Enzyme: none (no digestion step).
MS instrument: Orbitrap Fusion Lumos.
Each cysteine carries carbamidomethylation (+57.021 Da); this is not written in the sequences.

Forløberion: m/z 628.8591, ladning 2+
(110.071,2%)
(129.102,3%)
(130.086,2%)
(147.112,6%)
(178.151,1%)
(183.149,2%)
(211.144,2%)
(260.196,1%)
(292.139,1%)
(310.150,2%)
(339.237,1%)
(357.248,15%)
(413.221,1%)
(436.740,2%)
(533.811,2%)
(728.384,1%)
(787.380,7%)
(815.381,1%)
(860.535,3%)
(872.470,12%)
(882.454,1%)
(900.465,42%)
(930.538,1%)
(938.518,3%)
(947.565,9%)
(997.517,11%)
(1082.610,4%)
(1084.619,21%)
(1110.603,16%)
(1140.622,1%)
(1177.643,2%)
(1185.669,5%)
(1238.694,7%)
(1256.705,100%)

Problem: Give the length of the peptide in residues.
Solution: It has 11 residues.

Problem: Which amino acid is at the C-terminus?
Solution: K = lysine.

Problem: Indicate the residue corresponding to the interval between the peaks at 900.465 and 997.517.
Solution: Peak-to-peak difference 97.052; matches proline (P), residue mass 97.053.

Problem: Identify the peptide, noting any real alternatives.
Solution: ATHSSRFIPLK [99%]

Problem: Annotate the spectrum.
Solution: 1256.71 = precursor, 900.47 = b8, 1084.62 = y9, 1110.60 = b10, 357.25 = y3, 872.47 = a8, 997.52 = b9, 947.57 = y8, 787.38 = b7, 147.11 = y1, 1185.67 = y10, 1082.61 = a10, 860.54 = y7, 129.10 = y1-18, 183.15 = internal-IP-28, 130.09 = y1-17, 110.07 = H immonium, 211.14 = internal-IP, 310.15 = b3, 533.81 = y9-18^2, 882.45 = b8-18, 260.20 = y2, 292.14 = b3-18, 930.54 = y8-17, 339.24 = y3-18

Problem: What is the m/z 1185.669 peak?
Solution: m/z 1185.669 corresponds to y10, i.e. the last 10 residues (THSSRFIPLK), charge 1+.

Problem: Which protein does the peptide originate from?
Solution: Small ribosomal subunit protein uS19 (RPS15, P62841, Homo sapiens), residues 135 to 145.

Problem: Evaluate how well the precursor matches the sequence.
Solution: Calculation gives m/z 628.8591, hence an error of 0.0 ppm.

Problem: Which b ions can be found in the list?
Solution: b3, b7, b8, b9 and b10.